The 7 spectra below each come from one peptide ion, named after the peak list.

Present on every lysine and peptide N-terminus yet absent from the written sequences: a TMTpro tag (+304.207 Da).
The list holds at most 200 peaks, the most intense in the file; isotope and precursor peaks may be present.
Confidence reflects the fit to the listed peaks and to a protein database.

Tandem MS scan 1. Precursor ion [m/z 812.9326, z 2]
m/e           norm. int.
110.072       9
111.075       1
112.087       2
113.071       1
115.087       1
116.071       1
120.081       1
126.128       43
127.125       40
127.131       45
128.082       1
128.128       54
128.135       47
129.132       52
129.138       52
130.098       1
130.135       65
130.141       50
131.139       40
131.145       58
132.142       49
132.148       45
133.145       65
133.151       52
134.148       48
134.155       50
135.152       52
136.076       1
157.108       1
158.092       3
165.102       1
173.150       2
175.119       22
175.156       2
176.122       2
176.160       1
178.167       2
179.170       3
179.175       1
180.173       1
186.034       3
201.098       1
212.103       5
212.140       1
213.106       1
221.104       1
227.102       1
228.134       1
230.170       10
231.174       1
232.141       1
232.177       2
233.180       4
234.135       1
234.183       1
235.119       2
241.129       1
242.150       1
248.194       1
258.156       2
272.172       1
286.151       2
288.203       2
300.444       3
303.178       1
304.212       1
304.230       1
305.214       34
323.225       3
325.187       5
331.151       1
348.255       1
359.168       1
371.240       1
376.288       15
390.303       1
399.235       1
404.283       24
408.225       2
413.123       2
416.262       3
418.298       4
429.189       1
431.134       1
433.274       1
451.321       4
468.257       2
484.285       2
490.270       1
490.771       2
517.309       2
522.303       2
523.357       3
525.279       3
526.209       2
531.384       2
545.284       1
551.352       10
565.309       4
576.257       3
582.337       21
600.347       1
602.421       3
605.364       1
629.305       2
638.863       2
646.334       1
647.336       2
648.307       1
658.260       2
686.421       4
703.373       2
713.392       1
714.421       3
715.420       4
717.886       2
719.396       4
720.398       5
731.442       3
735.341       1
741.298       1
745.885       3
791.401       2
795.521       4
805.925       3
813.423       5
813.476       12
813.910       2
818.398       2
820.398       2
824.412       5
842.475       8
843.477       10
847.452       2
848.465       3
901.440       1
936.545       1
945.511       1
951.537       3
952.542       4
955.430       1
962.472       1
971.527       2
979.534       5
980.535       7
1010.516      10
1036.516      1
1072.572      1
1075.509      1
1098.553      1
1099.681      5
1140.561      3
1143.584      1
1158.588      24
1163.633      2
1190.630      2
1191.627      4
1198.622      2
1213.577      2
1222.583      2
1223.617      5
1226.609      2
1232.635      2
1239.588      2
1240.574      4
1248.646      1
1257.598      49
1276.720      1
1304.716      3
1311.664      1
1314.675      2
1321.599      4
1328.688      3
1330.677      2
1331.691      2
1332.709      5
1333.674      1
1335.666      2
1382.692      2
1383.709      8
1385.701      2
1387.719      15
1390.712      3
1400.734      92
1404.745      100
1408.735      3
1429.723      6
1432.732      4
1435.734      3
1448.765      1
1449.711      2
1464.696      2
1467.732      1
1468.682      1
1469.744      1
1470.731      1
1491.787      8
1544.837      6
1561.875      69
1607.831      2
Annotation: 175.119 [y1+], 646.334 [y5+], 404.283 [b1+], 551.352 [b2+], 714.421 [b3+], 842.475 [b4+], 979.534 [b5+], 490.270 [b5++], 1190.630 [b7+], 157.108 [y1-H2O+], 158.092 [y1-NH3+], 258.156 [y2-CH4SO+], 371.240 [y3-CH4SO+], 582.337 [y5-CH4SO+], 629.305 [y5-NH3+], 719.396 [y6-CH4SO+], 847.452 [y7-CH4SO+], 1010.516 [y8-CH4SO+], 1432.732 [b9-H2O+], 376.288 [a1+], 523.357 [a2+], 686.421 [a3+], 951.537 [a5+], 110.072 [H immonium], 112.087 [R-NH3 immonium], 120.081 [F immonium], 136.076 [Y immonium], 305.214 [tag ion], 126.128 [tag reporter], 127.125 [tag reporter], 127.131 [tag reporter], 128.128 [tag reporter], 128.135 [tag reporter], 129.132 [tag reporter], 129.138 [tag reporter], 130.135 [tag reporter], 130.141 [tag reporter], 131.139 [tag reporter], 131.145 [tag reporter], 132.142 [tag reporter], 132.148 [tag reporter], 133.145 [tag reporter], 133.151 [tag reporter], 134.148 [tag reporter], 134.155 [tag reporter], 135.152 [tag reporter], 111.075 [H immonium M+1], 176.122 [y1+ M+1]
Top candidate: VFYQHPNLM(ox)R
Confidence in the match: 90%
Matched intensity: 62%; Backbone bonds with an ion: 7 of 9

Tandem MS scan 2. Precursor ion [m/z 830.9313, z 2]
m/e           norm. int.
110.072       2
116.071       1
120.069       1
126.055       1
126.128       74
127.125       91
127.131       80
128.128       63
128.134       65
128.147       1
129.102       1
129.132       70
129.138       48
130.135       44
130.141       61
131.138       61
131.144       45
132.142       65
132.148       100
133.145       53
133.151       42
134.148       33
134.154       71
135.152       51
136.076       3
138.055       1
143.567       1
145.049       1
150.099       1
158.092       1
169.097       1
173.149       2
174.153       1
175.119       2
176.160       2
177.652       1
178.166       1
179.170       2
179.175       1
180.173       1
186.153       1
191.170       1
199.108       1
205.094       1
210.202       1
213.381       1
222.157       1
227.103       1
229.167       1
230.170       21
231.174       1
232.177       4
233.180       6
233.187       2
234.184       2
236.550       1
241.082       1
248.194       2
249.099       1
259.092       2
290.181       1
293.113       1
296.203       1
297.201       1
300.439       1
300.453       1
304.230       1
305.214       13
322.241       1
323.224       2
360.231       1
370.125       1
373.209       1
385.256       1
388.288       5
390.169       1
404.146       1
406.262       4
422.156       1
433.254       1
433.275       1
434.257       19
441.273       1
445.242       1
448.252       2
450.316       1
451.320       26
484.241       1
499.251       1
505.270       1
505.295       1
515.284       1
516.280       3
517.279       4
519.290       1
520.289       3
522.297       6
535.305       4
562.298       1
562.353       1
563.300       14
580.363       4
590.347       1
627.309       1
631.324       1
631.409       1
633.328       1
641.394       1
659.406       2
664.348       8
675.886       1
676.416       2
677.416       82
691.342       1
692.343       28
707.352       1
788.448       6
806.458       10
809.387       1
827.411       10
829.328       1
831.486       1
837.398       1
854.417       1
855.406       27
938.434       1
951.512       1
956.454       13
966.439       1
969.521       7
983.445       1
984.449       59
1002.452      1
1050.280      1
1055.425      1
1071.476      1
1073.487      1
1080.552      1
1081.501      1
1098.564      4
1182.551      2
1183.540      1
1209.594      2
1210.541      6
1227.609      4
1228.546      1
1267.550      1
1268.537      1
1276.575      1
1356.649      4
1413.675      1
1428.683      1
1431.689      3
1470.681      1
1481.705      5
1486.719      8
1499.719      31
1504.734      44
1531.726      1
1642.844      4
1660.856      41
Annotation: 451.320 [y1+], 580.363 [y2+], 677.416 [y3+], 806.458 [y4+], 969.521 [y5+], 1098.564 [y6+], 1227.609 [y7+], 434.257 [b1+], 563.300 [b2+], 692.343 [b3+], 855.406 [b4+], 984.449 [b5+], 1081.501 [b6+], 1210.541 [b7+], 562.353 [y2-H2O+], 659.406 [y3-H2O+], 788.448 [y4-H2O+], 951.512 [y5-H2O+], 1080.552 [y6-H2O+], 1209.594 [y7-H2O+], 837.398 [b4-H2O+], 966.439 [b5-H2O+], 406.262 [a1+], 535.305 [a2+], 664.348 [a3+], 827.411 [a4+], 956.454 [a5+], 1182.551 [a7+], 1660.856 [precursor+], 199.108 [int. EP-CO], 227.103 [int. EP], 241.082 [int. EE-H2O], 259.092 [int. EE], 293.113 [int. EY], 390.169 [int. YEP], 404.146 [int. EEY-H2O], 422.156 [int. EEY], 136.076 [Y immonium], 305.214 [tag ion], 126.128 [tag reporter], 127.125 [tag reporter], 127.131 [tag reporter], 128.128 [tag reporter], 128.134 [tag reporter], 129.132 [tag reporter], 129.138 [tag reporter], 130.135 [tag reporter], 130.141 [tag reporter], 131.138 [tag reporter], 131.144 [tag reporter], 132.142 [tag reporter], 132.148 [tag reporter], 133.145 [tag reporter], 133.151 [tag reporter], 134.148 [tag reporter], 134.154 [tag reporter], 135.152 [tag reporter]
Top candidate: EEEYEPEK
Confidence in the match: 99%
Matched intensity: 87%; Backbone bonds with an ion: 7 of 7; Species: Homo sapiens

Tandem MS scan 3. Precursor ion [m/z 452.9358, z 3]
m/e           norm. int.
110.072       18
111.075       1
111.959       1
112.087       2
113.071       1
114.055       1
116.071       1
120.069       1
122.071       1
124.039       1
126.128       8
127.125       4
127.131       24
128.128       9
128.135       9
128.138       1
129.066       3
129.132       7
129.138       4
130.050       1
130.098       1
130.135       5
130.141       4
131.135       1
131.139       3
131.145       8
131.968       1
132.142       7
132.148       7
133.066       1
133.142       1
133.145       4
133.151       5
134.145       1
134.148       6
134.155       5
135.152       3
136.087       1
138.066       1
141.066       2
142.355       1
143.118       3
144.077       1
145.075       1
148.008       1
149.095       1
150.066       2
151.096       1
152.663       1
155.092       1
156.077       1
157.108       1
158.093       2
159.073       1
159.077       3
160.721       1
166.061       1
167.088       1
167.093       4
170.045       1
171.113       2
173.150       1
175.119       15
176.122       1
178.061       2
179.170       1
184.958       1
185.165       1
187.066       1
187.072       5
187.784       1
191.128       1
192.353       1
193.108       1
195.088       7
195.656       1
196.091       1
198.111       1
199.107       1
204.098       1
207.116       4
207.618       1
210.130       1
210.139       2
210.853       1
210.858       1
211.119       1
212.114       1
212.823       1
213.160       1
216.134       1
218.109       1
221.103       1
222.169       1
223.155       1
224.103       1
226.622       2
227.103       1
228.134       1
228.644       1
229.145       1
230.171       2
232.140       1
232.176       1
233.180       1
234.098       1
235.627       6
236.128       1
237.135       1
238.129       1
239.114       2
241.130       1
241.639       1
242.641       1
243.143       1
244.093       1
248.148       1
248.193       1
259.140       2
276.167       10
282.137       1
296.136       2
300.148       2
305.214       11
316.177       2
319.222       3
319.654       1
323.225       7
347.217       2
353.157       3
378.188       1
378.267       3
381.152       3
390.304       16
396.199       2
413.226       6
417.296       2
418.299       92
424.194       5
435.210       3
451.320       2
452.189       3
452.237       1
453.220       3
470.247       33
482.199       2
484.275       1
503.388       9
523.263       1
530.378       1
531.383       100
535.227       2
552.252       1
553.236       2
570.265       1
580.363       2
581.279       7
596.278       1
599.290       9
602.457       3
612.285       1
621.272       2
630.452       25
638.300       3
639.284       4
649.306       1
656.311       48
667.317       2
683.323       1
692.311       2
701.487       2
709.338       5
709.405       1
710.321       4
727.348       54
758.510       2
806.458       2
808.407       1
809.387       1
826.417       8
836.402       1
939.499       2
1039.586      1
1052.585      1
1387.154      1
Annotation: 175.119 [y1+], 276.167 [y2+], 413.226 [y3+], 207.116 [y3++], 470.247 [y4+], 235.627 [y4++], 599.290 [y5+], 300.148 [y5++], 656.311 [y6+], 727.348 [y7+], 826.417 [y8+], 939.499 [y9+], 418.299 [b1+], 531.383 [b2+], 630.452 [b3+], 701.487 [b4+], 758.510 [b5+], 157.108 [y1-H2O+], 158.093 [y1-NH3+], 259.140 [y2-NH3+], 396.199 [y3-NH3+], 198.111 [y3-H2O++], 452.237 [y4-H2O+], 226.622 [y4-H2O++], 581.279 [y5-H2O+], 638.300 [y6-H2O+], 639.284 [y6-NH3+], 319.654 [y6-H2O++], 709.338 [y7-H2O+], 710.321 [y7-NH3+], 808.407 [y8-H2O+], 809.387 [y8-NH3+], 390.304 [a1+], 503.388 [a2+], 602.457 [a3+], 129.066 [int. AG], 143.118 [int. VA-CO], 159.077 [int. GE-CO], 167.093 [int. GH-CO], 171.113 [int. VA], 185.165 [int. LV-CO], 187.072 [int. GE], 195.088 [int. GH], 211.119 [int. HT-CO], 213.160 [int. LV], 221.103 [int. HT-H2O], 228.134 [int. VAG], 239.114 [int. HT], 244.093 [int. GEG], 296.136 [int. GHT], 381.152 [int. GEGH], 110.072 [H immonium], 112.087 [R-NH3 immonium], 305.214 [tag ion], 126.128 [tag reporter], 127.125 [tag reporter], 127.131 [tag reporter], 128.128 [tag reporter], 128.135 [tag reporter], 128.138 [tag reporter], 129.132 [tag reporter], 129.138 [tag reporter], 130.135 [tag reporter], 130.141 [tag reporter], 131.135 [tag reporter], 131.139 [tag reporter], 131.145 [tag reporter], 132.142 [tag reporter], 132.148 [tag reporter], 133.142 [tag reporter], 133.145 [tag reporter], 133.151 [tag reporter], 134.145 [tag reporter], 134.148 [tag reporter], 134.155 [tag reporter], 135.152 [tag reporter], 111.075 [H immonium M+1], 176.122 [y1+ M+1], 196.091 [int. GH M+1], 207.618 [y3++ M+1], 236.128 [y4++ M+1]
Top candidate: LLVAGEGHTR
Confidence in the match: 99%
Matched intensity: 86%; Backbone bonds with an ion: 9 of 9; Species: Homo sapiens

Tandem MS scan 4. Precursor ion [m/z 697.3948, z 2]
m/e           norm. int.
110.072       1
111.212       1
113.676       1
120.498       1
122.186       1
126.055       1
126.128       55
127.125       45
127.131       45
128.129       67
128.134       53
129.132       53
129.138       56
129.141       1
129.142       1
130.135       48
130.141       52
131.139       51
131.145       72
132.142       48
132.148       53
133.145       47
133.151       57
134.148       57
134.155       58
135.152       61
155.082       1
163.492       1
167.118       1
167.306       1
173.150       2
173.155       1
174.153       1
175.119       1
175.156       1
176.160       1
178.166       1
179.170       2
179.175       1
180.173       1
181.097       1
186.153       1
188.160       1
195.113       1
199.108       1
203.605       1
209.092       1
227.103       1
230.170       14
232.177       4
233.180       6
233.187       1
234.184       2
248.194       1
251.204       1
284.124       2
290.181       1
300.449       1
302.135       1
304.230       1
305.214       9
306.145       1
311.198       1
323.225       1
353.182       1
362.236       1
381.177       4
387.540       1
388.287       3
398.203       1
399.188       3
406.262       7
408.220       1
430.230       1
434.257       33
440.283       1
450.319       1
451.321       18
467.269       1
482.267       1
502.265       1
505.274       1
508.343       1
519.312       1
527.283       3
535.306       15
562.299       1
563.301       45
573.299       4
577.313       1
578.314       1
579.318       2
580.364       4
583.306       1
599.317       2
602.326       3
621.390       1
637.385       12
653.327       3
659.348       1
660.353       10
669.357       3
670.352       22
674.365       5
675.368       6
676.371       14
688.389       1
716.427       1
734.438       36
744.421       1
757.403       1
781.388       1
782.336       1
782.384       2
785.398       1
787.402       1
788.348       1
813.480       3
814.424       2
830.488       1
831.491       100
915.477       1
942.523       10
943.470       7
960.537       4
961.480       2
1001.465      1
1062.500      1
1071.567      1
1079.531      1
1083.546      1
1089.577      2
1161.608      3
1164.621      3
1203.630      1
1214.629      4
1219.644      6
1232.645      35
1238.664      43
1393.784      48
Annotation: 451.321 [y1+], 580.364 [y2+], 637.385 [y3+], 734.438 [y4+], 831.491 [y5+], 960.537 [y6+], 434.257 [b1+], 563.301 [b2+], 660.353 [b3+], 757.403 [b4+], 814.424 [b5+], 943.470 [b6+], 716.427 [y4-H2O+], 813.480 [y5-H2O+], 942.523 [y6-H2O+], 406.262 [a1+], 535.306 [a2+], 915.477 [a6+], 688.389 [precursor-H2O++], 1393.784 [precursor+], 155.082 [int. PG], 167.118 [int. PP-CO], 195.113 [int. PP], 199.108 [int. EP-CO], 209.092 [int. EP-H2O], 227.103 [int. EP], 284.124 [int. PGE], 381.177 [int. EPPG], 305.214 [tag ion], 126.128 [tag reporter], 127.125 [tag reporter], 127.131 [tag reporter], 128.129 [tag reporter], 128.134 [tag reporter], 129.132 [tag reporter], 129.138 [tag reporter], 129.141 [tag reporter], 129.142 [tag reporter], 130.135 [tag reporter], 130.141 [tag reporter], 131.139 [tag reporter], 131.145 [tag reporter], 132.142 [tag reporter], 132.148 [tag reporter], 133.145 [tag reporter], 133.151 [tag reporter], 134.148 [tag reporter], 134.155 [tag reporter], 135.152 [tag reporter]
Top candidate: EEPPGEK
Confidence in the match: 99%
Matched intensity: 85%; Backbone bonds with an ion: 6 of 6; Species: Homo sapiens

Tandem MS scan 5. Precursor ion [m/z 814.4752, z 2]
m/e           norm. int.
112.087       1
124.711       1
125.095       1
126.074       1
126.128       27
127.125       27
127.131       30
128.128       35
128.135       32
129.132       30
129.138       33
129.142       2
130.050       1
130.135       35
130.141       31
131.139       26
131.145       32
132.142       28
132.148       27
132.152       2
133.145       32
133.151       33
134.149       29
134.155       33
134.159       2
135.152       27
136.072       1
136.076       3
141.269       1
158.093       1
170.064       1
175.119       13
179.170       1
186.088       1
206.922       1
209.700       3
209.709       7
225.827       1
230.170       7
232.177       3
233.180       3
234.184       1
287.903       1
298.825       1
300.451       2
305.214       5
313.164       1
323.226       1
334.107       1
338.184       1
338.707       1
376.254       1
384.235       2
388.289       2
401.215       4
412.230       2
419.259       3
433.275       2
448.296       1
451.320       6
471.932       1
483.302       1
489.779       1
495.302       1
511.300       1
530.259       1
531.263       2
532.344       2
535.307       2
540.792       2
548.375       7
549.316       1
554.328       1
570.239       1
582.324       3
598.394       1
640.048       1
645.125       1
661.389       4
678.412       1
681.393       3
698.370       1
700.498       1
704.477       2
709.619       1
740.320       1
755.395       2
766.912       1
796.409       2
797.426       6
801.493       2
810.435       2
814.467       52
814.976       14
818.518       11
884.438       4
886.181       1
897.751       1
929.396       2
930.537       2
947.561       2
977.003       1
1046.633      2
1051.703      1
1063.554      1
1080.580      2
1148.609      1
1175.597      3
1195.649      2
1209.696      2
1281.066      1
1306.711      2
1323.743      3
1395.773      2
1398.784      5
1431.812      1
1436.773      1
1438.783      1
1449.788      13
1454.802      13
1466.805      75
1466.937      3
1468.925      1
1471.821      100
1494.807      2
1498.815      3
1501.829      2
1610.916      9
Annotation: 451.320 [y1+], 548.375 [y2+], 704.477 [y3+], 818.518 [y4+], 947.561 [y5+], 1046.633 [y6+], 1209.696 [y7+], 419.259 [b1+], 582.324 [b2+], 681.393 [b3+], 810.435 [b4+], 1080.580 [b6+], 540.792 [b6++], 801.493 [y4-NH3+], 930.537 [y5-NH3+], 1063.554 [b6-NH3+], 554.328 [a2+], 112.087 [R-NH3 immonium], 136.076 [Y immonium], 305.214 [tag ion], 126.128 [tag reporter], 127.125 [tag reporter], 127.131 [tag reporter], 128.128 [tag reporter], 128.135 [tag reporter], 129.132 [tag reporter], 129.138 [tag reporter], 129.142 [tag reporter], 130.135 [tag reporter], 130.141 [tag reporter], 131.139 [tag reporter], 131.145 [tag reporter], 132.142 [tag reporter], 132.148 [tag reporter], 132.152 [tag reporter], 133.145 [tag reporter], 133.151 [tag reporter], 134.149 [tag reporter], 134.155 [tag reporter], 134.159 [tag reporter], 135.152 [tag reporter]
Top candidate: NYVENRPK
Confidence in the match: 90%
Matched intensity: 59%; Backbone bonds with an ion: 7 of 7

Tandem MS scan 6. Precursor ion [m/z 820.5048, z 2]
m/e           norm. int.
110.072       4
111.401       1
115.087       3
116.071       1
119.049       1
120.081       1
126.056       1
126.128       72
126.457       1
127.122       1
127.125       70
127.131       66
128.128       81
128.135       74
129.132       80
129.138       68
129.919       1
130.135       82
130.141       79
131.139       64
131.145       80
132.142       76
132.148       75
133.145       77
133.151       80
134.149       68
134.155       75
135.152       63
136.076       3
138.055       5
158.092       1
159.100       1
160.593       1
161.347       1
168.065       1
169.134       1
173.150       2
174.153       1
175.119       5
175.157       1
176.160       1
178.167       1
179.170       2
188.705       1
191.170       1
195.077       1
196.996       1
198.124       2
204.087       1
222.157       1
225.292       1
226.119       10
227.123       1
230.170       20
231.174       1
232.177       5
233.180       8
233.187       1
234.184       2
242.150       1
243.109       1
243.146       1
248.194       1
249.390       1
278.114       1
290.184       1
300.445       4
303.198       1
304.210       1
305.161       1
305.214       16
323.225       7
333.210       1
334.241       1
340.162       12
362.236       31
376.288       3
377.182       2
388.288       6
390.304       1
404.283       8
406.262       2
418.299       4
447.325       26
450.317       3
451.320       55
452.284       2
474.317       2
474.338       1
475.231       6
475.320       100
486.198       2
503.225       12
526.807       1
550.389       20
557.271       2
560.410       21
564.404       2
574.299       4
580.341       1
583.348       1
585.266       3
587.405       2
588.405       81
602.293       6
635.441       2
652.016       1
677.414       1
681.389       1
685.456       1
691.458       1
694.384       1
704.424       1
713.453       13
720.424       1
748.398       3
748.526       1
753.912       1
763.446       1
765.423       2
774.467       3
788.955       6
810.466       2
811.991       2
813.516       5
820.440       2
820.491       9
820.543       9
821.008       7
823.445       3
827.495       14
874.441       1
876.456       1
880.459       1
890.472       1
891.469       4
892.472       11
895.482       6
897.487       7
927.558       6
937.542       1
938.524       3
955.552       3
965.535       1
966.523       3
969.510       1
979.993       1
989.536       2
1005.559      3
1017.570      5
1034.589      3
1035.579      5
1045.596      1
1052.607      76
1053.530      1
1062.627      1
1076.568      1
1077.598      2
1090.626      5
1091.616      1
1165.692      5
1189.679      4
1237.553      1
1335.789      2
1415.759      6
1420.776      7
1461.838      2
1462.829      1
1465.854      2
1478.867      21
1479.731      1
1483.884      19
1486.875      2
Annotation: 451.320 [y1+], 550.389 [y2+], 713.453 [y3+], 827.495 [y4+], 955.552 [y5+], 1052.607 [y6+], 526.807 [y6++], 1165.692 [y7+], 583.348 [y7++], 362.236 [b1+], 475.320 [b2+], 588.405 [b3+], 685.456 [b4+], 813.516 [b5+], 927.558 [b6+], 1090.626 [b7+], 810.466 [y4-NH3+], 938.524 [y5-NH3+], 1035.579 [y6-NH3+], 334.241 [a1+], 447.325 [a2+], 560.410 [a3+], 1062.627 [a7+], 811.991 [precursor-NH3++], 198.124 [int. PQ-CO], 226.119 [int. PQ], 243.109 [int. QN], 278.114 [int. NY], 340.162 [int. PQN], 377.182 [int. NYV], 452.284 [int. LIPQ], 503.225 [int. PQNY], 602.293 [int. PQNYV], 136.076 [Y immonium], 305.214 [tag ion], 126.128 [tag reporter], 127.122 [tag reporter], 127.125 [tag reporter], 127.131 [tag reporter], 128.128 [tag reporter], 128.135 [tag reporter], 129.132 [tag reporter], 129.138 [tag reporter], 130.135 [tag reporter], 130.141 [tag reporter], 131.139 [tag reporter], 131.145 [tag reporter], 132.142 [tag reporter], 132.148 [tag reporter], 133.145 [tag reporter], 133.151 [tag reporter], 134.149 [tag reporter], 134.155 [tag reporter], 135.152 [tag reporter], 227.123 [int. PQ M+1]
Top candidate: GLIPQNYVK
Confidence in the match: 99%
Matched intensity: 85%; Backbone bonds with an ion: 8 of 8; Species: Homo sapiens

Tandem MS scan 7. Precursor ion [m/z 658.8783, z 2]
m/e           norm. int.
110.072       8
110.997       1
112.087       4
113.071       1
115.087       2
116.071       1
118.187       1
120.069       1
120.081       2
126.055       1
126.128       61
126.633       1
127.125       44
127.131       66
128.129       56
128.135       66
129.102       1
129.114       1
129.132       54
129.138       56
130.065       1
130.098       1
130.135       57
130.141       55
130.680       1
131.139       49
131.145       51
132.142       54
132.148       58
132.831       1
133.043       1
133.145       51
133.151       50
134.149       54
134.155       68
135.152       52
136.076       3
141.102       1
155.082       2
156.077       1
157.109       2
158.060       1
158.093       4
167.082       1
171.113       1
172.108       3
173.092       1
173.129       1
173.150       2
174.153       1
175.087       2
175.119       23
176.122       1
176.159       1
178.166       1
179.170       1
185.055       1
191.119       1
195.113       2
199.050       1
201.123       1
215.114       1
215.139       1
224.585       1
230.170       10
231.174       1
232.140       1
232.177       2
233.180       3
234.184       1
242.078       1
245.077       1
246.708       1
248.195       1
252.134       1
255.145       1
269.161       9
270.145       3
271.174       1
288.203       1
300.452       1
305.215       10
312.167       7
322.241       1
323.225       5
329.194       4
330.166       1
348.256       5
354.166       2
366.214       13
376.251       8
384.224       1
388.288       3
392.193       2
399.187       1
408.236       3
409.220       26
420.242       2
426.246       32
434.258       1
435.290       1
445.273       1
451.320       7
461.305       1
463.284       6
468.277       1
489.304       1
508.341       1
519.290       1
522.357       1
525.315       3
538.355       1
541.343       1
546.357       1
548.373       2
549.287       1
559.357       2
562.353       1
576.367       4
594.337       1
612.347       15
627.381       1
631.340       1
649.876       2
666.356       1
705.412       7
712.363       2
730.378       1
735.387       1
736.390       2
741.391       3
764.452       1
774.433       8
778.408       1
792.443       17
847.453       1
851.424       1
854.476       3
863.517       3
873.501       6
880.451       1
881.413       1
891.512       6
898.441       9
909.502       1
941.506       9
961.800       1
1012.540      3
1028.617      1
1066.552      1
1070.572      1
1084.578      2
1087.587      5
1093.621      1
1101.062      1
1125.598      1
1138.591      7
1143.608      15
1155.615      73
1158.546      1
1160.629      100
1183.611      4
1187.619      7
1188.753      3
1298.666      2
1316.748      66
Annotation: 175.119 [y1+], 232.140 [y2+], 329.194 [y3+], 426.246 [y4+], 525.315 [y5+], 612.347 [y6+], 741.391 [y7+], 854.476 [y8+], 941.506 [y9+], 376.251 [b1+], 463.284 [b2+], 576.367 [b3+], 705.412 [b4+], 792.443 [b5+], 891.512 [b6+], 157.109 [y1-H2O+], 158.093 [y1-NH3+], 215.114 [y2-NH3+], 312.167 [y3-NH3+], 408.236 [y4-H2O+], 409.220 [y4-NH3+], 594.337 [y6-H2O+], 445.273 [b2-H2O+], 774.433 [b5-H2O+], 873.501 [b6-H2O+], 348.256 [a1+], 435.290 [a2+], 548.373 [a3+], 764.452 [a5+], 863.517 [a6+], 649.876 [precursor-H2O++], 1316.748 [precursor+], 252.134 [int. PPG], 330.166 [int. SLE], 112.087 [R-NH3 immonium], 129.114 [R immonium], 305.215 [tag ion], 126.128 [tag reporter], 127.125 [tag reporter], 127.131 [tag reporter], 128.129 [tag reporter], 128.135 [tag reporter], 129.132 [tag reporter], 129.138 [tag reporter], 130.135 [tag reporter], 130.141 [tag reporter], 131.139 [tag reporter], 131.145 [tag reporter], 132.142 [tag reporter], 132.148 [tag reporter], 133.145 [tag reporter], 133.151 [tag reporter], 134.149 [tag reporter], 134.155 [tag reporter], 135.152 [tag reporter], 176.122 [y1+ M+1]
Top candidate: ASLESVPPGR
Confidence in the match: 99%
Matched intensity: 77%; Backbone bonds with an ion: 9 of 9; Species: Homo sapiens

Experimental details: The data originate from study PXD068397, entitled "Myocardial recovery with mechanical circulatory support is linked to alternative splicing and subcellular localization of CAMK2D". Derived from Homo sapiens. Digestion of the proteins employed trypsin. The peptides were measured on Q Exactive HF-X. The peak lists were processed by MaxQuant, which moves fragments of known charge to their 1+ m/z.